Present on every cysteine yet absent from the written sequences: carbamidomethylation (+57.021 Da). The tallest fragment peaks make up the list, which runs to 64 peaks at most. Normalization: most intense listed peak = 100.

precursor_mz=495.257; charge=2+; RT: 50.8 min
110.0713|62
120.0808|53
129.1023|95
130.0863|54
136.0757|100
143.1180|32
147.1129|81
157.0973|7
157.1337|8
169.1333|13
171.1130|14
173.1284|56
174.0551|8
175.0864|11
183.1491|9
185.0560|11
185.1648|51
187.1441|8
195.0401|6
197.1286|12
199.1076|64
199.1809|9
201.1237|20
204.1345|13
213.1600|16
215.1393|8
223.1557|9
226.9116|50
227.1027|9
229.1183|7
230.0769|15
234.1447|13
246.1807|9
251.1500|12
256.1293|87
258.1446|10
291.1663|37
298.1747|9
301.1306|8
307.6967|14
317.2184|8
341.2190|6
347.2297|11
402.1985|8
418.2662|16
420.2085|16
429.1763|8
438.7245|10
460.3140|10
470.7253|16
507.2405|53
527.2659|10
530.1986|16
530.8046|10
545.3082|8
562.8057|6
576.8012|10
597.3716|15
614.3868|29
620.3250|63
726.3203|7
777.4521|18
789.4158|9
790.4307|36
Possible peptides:
* DNYHITVK (confident)
Mods: none; Molecular formula: C44H68N12O14; Theoretical neutral mass: 988.4978 Da; Cleavages seen: 6 of 7; From protein: Na+/K+ ATPase beta subunit (A4LAB0); Protein positions: 211-218; Measured neutral mass: 988.499 Da; Stretches of unproven order: D1-N2
Assigned peaks: 110.0713 = imm. H; 129.1023 = y1-H2O+; 130.0863 = y1-NH3+; 136.0757 = imm. Y; 147.1129 = y1+; 230.0769 = b2+; 246.1807 = y2+; 347.2297 = y3+; 460.3140 = y4+; 530.1986 = b4+; 597.3716 = y5+; 726.3203 = b6-H2O+

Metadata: The sample was sourced from Doryteuthis pealeii. Protein cleavage by trypsin. The peptide ions were fragmented by HCD; the mass spectrometer was Orbitrap Exploris 480.